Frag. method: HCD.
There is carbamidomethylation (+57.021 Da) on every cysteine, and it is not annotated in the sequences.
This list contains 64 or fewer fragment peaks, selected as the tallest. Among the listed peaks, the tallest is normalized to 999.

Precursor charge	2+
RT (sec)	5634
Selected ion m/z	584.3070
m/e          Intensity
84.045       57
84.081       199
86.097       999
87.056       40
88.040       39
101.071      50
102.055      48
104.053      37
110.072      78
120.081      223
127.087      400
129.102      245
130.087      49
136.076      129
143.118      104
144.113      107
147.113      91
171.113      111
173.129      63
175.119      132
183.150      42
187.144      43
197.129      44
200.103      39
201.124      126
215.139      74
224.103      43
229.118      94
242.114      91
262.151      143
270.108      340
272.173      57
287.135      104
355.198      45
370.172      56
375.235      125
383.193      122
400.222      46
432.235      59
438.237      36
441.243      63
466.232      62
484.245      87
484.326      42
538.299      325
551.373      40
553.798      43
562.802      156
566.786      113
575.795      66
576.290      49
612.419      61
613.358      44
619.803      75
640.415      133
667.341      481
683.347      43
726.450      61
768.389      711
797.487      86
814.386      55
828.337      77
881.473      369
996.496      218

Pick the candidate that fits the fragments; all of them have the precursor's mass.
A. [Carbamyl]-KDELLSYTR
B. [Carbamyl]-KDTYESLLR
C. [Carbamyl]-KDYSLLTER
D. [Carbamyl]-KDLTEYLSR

Which one? D, [Carbamyl]-KDLTEYLSR. For the b and y ions, the match counts are 5 for A, 5 for B, 5 for C and 11 for D.

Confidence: 0.99
Annotated peaks: 84.045 is E-H2O immonium | 84.081 is K-NH3 immonium | 86.097 is L/I immonium | 88.040 is D immonium | 102.055 is E immonium | 136.076 is Y immonium | 144.113 is a1+ | 173.129 is LS-CO internal | 175.119 is y1+ | 187.144 is LT-CO internal | 197.129 is LT-H2O internal | 201.124 is LS internal | 215.139 is LT internal | 229.118 is DL internal | 262.151 is y2+ | 270.108 is b2-NH3+ | 287.135 is b2+ | 375.235 is y3+ | 383.193 is b3-NH3+ | 400.222 is b3+ | 432.235 is y7-H2O++ | 441.243 is y7++ | 484.245 is b4-NH3+ | 538.299 is y4+ | 575.795 is p-NH3++ | 667.341 is y5+ | 768.389 is y6+ | 881.473 is y7+ | 996.496 is y8+